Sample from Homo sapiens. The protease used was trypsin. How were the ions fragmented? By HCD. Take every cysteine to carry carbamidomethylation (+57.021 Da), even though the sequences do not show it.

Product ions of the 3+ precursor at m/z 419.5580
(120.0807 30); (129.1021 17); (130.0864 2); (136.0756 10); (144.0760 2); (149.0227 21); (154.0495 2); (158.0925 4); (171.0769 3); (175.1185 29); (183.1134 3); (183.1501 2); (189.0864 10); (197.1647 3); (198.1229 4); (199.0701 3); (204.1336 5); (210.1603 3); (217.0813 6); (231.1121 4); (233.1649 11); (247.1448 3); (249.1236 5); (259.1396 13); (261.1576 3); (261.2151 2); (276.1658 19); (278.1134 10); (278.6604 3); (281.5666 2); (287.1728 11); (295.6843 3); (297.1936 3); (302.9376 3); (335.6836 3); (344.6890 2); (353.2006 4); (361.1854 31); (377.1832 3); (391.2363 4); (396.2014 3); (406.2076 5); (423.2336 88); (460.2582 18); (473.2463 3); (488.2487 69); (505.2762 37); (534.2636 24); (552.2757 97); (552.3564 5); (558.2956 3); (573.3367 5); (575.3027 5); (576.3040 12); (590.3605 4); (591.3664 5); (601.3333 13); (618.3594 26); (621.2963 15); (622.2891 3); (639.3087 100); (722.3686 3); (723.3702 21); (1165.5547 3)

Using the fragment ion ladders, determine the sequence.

The precursor m/z of 419.5580 at charge 3+ translates to a neutral mass of 1255.652 Da.

y ions: C-terminus first, starting mass water plus a proton (19.018):
y1 175.1185: +156.1007 = R
y2 276.1658: +101.0473 = T
y3 423.2336: +147.0678 = F
y4 552.2757: +129.0421 = E
y5 639.3087: +87.0330 = S
The gap from the last y ion to the whole peptide (MH+) is 617.35, which corresponds to an unresolved gap

In the b series, reading runs from the N-terminus and begins at a proton (1.007):
b 391.2363: +390.2290 = an unresolved gap
b 505.2762: +114.0399 = N
b 618.3594: +113.0832 = L/I

Reading, N- to C-terminus: [390.2290 Da]NLSEFTR (unresolved stretches are given as masses). Read L as L or I.

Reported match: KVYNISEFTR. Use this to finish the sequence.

390.2290: KVY, 390.227 by calculation
Whole peptide: calculated 1255.656 Da, measured 1255.652.

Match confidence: 99%
Identified fragments: 175.12: y1 | 276.17: y2 | 423.23: y3 | 552.28: y4 | 639.31: y5 | 391.24: b3 | 505.28: b4 | 618.36: b5 | 353.20: b6++ | 158.09: y1-NH3 | 259.14: y2-NH3 | 406.21: y3-NH3 | 534.26: y4-H2O | 621.30: y5-H2O | 210.16: b2-H2O | 488.25: b4-NH3 | 601.33: b5-NH3 | 344.69: b6-NH3++ | 590.36: a5 | 189.09: SE-CO internal | 199.07: SE-H2O internal | 217.08: SE internal | 231.11: FT-H2O internal | 249.12: FT internal | 278.11: YN internal | 377.18: VYN internal | 120.08: imm(F) | 136.08: imm(Y)